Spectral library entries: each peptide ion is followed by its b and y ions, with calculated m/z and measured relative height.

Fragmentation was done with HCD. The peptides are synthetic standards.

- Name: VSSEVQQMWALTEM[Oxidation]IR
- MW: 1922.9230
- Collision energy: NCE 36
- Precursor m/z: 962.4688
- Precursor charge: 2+
mass;rel_int;annotation
175.119;49;y1
187.108;33;b2
274.140;12;b3
288.203;23;y2
403.182;100;b4
435.238;23;y3
502.251;20;b5
564.281;21;y4
630.309;14;b6
665.329;60;y5
758.368;15;b7
778.413;49;y6
849.450;81;y7
889.408;4;b8
1035.529;81;y8
1166.570;43;y9
1294.628;28;y10
1422.687;16;y11

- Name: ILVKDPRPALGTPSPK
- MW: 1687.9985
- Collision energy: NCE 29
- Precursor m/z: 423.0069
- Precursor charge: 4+
mass;rel_int;annotation
147.113;10;y1
214.629;41;y4 2+
227.175;32;b2
244.166;50;y2
265.153;2;y5 2+
326.244;7;b3
331.198;17;y3
374.221;3;y11 3+
428.250;58;y4
454.339;6;b4
455.261;2;y13 3+
460.290;2;b8 2+
488.284;3;y14 3+
495.808;13;b9 2+
529.298;4;y5
552.350;13;b10 2+
560.827;20;y11 2+
569.366;100;b5
580.861;32;b11 2+
586.320;12;y6
631.385;5;b12 2+
682.388;3;y13 2+
822.520;1;b7

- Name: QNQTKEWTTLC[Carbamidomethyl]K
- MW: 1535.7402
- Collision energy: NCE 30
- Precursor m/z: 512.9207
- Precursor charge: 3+
mass;rel_int;annotation
147.113;61;y1
243.109;22;b2
307.143;79;y2
311.665;4;y5 2+
420.228;40;y3
521.275;82;y4
533.273;18;y8 2+
583.797;23;y9 2+
622.323;100;y5
695.825;5;b11 2+
704.848;22;y11 2+
729.353;4;b6
808.402;41;y6
937.445;25;y7

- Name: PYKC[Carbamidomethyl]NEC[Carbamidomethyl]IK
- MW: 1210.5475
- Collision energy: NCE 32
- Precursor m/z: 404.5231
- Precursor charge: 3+
mass;rel_int;annotation
147.113;100;y1
195.113;4;b3 2+
260.197;28;y2
261.123;26;b2
275.139;13;y4 2+
332.150;3;b5 2+
389.218;9;b3
396.671;10;b6 2+
412.175;3;y6 2+
420.228;47;y3
476.223;48;y7 2+
533.228;3;b8 2+
549.249;50;b4
557.755;30;y8 2+
663.313;25;y5
792.334;6;b6
823.344;79;y6
951.439;8;y7

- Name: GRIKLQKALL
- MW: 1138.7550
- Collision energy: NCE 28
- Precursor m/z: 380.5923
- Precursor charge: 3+
mass;rel_int;annotation
132.102;82;y1
214.130;16;b2
228.158;2;b4 2+
245.186;7;y2
284.700;17;b5 2+
286.692;1;y5 2+
327.214;11;b3
343.234;4;y6 2+
348.729;2;b6 2+
407.281;2;y7 2+
412.777;44;b7 2+
444.318;9;y4
448.295;94;b8 2+
455.309;37;b4
463.823;2;y8 2+
504.837;100;b9 2+
568.393;6;b5
572.377;7;y5
685.461;2;y6
696.452;13;b6
813.556;1;y7
824.547;7;b7
895.584;3;b8

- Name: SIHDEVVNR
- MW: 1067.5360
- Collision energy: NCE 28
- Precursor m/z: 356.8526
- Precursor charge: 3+
mass;rel_int;annotation
175.119;54;y1
194.619;4;y3 2+
289.162;68;y2
291.630;6;b5 2+
338.182;12;b3
388.230;100;y3
434.717;9;y7 2+
453.209;20;b4
487.299;6;y4
582.252;58;b5
681.320;14;b6
731.368;6;y6